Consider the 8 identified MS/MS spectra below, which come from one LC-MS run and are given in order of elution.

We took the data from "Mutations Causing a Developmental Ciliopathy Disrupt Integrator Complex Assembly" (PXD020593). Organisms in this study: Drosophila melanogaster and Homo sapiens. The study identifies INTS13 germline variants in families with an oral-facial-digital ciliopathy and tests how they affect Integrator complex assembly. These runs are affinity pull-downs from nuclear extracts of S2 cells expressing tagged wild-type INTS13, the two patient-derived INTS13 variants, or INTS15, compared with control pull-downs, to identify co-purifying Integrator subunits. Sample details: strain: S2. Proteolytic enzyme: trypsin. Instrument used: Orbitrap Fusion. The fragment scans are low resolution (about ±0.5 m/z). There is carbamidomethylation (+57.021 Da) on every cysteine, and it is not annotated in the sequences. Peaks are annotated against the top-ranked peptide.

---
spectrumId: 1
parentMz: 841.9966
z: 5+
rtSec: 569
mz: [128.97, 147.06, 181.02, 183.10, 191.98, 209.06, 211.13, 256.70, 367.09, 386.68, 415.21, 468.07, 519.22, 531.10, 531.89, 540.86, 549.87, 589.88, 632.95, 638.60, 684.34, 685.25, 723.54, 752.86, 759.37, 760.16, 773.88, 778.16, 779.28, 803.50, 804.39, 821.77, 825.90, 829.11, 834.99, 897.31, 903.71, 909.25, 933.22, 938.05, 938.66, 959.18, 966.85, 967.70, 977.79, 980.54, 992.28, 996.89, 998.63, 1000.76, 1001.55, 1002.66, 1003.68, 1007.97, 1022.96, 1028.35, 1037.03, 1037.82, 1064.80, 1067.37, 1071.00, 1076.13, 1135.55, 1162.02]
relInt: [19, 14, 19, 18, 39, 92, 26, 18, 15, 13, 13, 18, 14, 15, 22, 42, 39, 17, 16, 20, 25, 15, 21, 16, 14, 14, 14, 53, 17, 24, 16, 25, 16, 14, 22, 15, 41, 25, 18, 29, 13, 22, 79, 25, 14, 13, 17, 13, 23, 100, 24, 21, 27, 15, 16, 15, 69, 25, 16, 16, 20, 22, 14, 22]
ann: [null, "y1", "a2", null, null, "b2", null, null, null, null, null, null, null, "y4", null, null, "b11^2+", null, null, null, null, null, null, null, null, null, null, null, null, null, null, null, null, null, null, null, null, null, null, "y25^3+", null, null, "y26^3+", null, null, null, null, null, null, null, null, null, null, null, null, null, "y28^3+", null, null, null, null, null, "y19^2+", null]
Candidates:
- AHPHTHGATSTPISSPGNDAHQSPTAEHPNQQQQQQQQK, 90%

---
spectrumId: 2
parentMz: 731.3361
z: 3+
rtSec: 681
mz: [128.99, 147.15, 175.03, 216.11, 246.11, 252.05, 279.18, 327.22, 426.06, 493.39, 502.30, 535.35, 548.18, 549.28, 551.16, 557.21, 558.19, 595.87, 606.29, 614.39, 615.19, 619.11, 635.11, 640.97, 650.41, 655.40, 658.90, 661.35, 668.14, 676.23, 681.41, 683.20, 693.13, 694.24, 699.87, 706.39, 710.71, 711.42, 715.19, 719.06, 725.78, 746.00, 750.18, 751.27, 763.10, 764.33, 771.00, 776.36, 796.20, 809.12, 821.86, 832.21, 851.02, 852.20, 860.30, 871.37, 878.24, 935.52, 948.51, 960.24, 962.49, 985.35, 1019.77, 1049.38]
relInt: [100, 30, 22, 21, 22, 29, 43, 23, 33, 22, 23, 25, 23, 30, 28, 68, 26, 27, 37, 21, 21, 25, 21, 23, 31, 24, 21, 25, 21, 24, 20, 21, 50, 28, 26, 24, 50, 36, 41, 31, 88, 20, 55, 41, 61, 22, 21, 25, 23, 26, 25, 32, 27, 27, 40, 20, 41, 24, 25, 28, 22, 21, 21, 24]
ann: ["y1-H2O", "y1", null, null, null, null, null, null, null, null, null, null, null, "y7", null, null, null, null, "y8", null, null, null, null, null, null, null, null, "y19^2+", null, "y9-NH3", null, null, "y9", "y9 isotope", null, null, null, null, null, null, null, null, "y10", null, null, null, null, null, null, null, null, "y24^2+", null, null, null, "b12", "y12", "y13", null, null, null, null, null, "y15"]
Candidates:
- LGGSAGSGVGAGGAGSGGGGAGSGSGSGGGK, 90%

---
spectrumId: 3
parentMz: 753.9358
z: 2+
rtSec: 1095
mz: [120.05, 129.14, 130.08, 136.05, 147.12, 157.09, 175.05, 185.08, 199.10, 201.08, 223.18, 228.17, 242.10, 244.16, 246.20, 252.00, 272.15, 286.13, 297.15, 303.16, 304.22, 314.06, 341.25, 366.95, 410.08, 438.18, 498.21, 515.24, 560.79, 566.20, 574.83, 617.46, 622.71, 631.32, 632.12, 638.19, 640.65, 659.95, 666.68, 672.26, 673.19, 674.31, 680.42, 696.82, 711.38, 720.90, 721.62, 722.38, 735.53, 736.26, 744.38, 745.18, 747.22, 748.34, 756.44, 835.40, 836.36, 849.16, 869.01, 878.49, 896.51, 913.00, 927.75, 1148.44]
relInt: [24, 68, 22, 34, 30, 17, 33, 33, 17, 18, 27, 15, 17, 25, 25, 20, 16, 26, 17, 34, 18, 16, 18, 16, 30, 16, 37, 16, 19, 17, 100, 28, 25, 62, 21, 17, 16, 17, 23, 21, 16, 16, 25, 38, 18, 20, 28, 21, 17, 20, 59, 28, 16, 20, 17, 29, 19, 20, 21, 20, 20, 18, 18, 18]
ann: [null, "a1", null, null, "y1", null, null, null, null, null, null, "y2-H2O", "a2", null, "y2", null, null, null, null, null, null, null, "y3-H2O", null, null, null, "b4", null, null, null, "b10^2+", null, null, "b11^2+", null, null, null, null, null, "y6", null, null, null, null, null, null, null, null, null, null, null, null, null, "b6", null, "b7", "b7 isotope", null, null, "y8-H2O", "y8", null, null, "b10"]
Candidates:
- RIIDLHSPSEIVK, 98%

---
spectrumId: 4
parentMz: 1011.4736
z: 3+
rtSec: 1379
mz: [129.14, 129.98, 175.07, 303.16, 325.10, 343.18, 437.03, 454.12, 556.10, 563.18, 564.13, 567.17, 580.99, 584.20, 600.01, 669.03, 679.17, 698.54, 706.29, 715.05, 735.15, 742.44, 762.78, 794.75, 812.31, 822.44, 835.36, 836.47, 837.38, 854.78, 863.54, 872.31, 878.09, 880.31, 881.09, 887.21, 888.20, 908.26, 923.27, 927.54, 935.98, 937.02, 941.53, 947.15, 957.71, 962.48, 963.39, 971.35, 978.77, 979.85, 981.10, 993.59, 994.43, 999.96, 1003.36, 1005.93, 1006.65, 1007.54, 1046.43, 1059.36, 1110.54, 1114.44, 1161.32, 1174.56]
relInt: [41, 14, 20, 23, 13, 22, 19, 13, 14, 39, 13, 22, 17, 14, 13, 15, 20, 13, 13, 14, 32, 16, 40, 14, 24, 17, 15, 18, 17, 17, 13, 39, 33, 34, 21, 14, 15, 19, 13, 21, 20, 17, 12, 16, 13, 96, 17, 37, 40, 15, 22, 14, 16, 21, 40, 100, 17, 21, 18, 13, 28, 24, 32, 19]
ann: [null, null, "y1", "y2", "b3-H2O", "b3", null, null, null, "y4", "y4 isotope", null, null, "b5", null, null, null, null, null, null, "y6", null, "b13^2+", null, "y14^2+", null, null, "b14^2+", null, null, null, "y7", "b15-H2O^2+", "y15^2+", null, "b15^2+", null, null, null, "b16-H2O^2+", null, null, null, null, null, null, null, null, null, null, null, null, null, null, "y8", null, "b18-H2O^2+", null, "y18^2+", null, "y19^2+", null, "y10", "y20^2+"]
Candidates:
- KVDQLTQEMSIHNFTVSAMHGDMEQR, 99%

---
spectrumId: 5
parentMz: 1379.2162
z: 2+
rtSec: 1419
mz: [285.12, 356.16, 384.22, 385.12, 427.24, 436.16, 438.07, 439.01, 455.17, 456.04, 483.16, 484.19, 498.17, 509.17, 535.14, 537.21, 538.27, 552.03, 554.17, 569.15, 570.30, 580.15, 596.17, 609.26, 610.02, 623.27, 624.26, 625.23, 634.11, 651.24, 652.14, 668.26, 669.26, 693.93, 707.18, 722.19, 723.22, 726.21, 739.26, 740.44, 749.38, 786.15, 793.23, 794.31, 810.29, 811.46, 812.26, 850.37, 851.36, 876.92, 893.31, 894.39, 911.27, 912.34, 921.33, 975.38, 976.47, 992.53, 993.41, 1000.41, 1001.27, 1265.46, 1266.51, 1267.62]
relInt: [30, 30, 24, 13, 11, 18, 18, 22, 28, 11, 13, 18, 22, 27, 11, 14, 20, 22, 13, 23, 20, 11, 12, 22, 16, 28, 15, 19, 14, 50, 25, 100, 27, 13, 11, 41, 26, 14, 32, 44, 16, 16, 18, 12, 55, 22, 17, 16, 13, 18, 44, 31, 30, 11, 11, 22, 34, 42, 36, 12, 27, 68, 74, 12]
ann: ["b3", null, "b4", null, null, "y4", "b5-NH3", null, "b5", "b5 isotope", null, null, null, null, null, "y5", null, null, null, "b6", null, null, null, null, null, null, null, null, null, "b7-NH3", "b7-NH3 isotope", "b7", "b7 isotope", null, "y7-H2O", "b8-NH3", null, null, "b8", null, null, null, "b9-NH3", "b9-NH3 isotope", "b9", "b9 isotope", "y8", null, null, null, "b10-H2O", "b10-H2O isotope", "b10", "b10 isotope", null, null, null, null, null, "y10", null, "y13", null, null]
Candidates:
- AVNVANVAATVPTGGAVPPASTSTSTSTTK, 90%

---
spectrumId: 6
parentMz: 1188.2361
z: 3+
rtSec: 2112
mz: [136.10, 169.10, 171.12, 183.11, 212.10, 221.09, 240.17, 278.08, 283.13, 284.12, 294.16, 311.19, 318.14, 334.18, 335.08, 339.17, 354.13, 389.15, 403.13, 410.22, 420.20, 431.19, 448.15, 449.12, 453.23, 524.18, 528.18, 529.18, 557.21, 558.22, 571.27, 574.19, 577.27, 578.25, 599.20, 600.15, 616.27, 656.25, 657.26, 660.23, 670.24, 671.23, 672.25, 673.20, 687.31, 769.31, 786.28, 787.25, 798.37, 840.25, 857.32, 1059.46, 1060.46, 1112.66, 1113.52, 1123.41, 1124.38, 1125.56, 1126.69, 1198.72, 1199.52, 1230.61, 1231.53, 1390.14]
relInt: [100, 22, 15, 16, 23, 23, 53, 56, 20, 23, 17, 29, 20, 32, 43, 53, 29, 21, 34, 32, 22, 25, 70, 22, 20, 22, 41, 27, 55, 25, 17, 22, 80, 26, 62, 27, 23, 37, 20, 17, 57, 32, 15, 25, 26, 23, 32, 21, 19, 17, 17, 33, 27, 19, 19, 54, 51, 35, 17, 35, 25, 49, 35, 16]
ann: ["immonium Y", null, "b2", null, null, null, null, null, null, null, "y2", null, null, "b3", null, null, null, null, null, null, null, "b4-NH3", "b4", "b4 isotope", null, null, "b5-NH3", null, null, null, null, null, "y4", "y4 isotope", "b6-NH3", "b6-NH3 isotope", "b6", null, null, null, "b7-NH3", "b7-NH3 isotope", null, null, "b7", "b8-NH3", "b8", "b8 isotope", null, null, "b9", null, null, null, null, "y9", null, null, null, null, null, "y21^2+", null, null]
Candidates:
- IGYNPAAVAFVPISGWHGDNMLEPSTNM[Oxidation]PWFK, 85%

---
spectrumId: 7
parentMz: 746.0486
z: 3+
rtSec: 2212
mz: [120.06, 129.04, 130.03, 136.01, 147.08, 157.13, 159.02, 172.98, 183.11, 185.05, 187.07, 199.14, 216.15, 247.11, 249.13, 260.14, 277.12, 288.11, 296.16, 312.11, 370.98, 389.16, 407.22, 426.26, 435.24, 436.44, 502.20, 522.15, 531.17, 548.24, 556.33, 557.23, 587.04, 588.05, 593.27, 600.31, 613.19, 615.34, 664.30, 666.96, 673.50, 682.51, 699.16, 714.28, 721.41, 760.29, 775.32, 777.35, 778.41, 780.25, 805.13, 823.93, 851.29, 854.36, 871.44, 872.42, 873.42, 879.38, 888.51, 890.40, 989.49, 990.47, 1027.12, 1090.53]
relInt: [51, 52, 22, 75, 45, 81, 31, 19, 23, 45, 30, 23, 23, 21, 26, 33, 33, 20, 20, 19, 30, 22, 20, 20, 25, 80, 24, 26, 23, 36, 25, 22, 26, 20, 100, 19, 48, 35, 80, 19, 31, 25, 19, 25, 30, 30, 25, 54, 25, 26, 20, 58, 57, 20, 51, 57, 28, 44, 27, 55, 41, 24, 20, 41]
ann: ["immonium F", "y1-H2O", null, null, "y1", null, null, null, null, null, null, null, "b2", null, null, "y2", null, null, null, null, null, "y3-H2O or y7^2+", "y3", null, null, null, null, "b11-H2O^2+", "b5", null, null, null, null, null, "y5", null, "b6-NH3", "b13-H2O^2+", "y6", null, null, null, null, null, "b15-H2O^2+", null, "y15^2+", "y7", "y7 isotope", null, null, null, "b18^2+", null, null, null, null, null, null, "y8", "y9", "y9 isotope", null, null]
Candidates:
- SQDAEVGDGTTSVVLLAGEFLK, 99%

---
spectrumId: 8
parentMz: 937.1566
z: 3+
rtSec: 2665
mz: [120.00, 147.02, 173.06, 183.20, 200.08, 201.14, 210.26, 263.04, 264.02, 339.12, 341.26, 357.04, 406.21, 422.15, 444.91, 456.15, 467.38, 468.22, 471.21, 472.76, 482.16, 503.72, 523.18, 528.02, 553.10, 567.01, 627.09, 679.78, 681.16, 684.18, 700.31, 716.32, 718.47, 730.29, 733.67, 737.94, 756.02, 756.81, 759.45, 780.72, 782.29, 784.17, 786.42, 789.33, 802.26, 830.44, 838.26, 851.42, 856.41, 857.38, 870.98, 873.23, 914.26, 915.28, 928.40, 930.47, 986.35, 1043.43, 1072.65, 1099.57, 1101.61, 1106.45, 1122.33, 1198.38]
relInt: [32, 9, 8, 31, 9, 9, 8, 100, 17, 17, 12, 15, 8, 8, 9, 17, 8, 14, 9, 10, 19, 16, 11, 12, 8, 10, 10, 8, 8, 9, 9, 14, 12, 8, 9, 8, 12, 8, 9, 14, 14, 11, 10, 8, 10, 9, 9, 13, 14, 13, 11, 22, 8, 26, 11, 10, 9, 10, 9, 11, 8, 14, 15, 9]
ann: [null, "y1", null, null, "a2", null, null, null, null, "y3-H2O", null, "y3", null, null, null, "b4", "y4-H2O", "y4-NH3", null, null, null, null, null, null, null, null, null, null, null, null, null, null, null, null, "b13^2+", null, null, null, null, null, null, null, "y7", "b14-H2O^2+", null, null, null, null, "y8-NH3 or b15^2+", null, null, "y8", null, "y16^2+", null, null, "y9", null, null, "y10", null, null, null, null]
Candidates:
- NLIDLIDLAPDLCEDLLSSVDQPLK, 90%